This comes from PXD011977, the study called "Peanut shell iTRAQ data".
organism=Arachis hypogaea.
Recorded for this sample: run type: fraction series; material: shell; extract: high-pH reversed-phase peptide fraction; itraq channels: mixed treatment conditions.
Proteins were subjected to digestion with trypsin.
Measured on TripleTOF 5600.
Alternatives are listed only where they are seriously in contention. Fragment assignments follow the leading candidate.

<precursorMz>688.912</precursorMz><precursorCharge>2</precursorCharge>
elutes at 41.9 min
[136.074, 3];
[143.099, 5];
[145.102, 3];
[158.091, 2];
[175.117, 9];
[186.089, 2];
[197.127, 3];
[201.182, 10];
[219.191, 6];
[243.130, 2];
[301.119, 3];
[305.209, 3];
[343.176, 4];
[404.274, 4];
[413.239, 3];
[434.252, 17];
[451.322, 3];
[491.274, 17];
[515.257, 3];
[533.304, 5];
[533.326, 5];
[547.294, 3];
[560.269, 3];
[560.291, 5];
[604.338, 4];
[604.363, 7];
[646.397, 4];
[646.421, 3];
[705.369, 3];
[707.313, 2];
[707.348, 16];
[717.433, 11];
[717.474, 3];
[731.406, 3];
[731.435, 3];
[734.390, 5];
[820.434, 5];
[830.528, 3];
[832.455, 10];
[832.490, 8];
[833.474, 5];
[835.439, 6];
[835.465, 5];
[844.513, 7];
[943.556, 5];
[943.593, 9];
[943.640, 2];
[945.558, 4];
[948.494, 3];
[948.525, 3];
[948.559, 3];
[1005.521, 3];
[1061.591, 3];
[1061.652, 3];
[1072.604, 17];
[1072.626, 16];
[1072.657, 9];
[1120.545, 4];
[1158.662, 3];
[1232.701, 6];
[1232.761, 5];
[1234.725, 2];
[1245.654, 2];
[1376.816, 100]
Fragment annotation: 175.117 is y1 +R, 547.294 is y4 +LMQ, 731.435 is y6 +AI, 844.513 is y7 +I, 943.593 is y8 +V, 434.252 is b1 +(itraq8)-E, 533.326 is b2 +V, 646.397 is b3 +I, 717.433 is b4 +A, 830.528 is b5 +I, 158.091 is y1-NH3, 1376.816 is precursor, 305.209 is tag ion
Best match: (itraq8)-EVIAILMQR
Confidence: confident
Alternative assignments: none
Modified residues: an iTRAQ 8-plex tag on the N-terminus | Formula: C54[13C]7H109N16[15N]O16S | Share of listed intensity explained: 41% | Observed mass: 1375.809 Da